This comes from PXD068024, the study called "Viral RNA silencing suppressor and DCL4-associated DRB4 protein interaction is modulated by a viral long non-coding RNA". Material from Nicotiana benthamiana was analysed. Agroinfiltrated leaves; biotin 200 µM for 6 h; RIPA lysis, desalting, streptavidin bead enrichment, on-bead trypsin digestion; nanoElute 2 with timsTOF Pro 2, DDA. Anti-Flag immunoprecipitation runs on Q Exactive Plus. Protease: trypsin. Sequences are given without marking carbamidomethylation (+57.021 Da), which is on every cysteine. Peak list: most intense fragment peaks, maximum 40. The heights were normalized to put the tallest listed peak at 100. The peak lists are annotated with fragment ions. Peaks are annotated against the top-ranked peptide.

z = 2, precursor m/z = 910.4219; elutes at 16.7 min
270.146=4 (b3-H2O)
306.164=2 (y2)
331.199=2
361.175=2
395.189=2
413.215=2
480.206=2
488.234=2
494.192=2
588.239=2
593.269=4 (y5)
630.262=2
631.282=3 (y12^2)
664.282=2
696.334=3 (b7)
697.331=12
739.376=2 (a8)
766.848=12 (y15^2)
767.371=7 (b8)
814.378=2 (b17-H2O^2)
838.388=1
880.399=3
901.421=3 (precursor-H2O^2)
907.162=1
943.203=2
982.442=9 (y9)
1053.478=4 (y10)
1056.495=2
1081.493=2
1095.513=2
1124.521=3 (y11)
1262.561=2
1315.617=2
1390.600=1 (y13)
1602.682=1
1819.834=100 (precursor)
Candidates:
* SSLAAEHAAAGNFDTAMR [90%]
Modified residues: none; Chemical formula: C75H118N24O27S; Error: -1.5 ppm; Intensity explained: 76%; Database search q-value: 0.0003; Observed mass: 1818.829 Da; Stretches of unproven order: S1-L3, A10-F13, D14-A16, M17-R18